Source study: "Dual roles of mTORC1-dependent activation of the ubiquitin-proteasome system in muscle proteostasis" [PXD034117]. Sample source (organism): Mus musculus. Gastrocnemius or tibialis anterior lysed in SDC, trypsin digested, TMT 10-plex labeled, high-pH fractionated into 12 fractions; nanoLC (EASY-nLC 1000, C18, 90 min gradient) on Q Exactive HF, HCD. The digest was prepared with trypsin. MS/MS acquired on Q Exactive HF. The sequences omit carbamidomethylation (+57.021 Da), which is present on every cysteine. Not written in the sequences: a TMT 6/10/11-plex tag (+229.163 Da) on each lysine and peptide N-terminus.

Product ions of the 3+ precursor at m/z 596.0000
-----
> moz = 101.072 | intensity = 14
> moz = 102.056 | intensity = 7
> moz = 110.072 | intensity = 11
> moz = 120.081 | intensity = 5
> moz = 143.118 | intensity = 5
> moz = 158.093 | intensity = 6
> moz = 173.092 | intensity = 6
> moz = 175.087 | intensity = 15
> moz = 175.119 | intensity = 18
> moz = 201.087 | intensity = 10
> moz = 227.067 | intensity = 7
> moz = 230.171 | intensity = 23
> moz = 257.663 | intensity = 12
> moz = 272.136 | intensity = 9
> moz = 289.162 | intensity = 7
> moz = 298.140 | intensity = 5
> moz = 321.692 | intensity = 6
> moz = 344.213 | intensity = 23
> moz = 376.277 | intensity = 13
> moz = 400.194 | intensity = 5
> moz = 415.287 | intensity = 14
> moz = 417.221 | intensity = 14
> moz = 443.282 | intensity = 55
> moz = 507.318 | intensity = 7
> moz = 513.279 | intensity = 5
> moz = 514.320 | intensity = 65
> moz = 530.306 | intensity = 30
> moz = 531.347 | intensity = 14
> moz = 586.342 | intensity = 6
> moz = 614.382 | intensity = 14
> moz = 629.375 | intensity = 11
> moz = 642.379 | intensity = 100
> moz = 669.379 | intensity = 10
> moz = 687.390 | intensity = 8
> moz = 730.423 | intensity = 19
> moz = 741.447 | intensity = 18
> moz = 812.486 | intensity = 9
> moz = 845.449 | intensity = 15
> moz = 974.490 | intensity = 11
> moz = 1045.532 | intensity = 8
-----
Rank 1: NVAQVAEDTVLQNR
ID confidence: 90%
Modified residues: only the fixed ones | Calculated monoisotopic mass: 1784.9584 Da | Mass error: +11.1 ppm | Taxon: Mus musculus | Observed mass: 1784.978 Da | Residues whose order the peaks leave open: none
Matched peaks: 175.12 is y1; 289.16 is y2; 417.22 is y3; 530.31 is y4; 629.38 is y5; 730.42 is y6; 845.45 is y7; 974.49 is y8; 1045.53 is y9; 344.21 is b1; 443.28 is b2; 514.32 is b3; 642.38 is b4; 741.45 is b5; 812.49 is b6; 158.09 is y1-NH3; 272.14 is y2-NH3; 400.19 is y3-NH3; 513.28 is y4-NH3; 415.29 is a2; 614.38 is a4; 173.09 is int. AE-CO; 201.09 is int. AE; 101.07 is imm Q; 102.06 is imm E; 230.17 is cleaved tag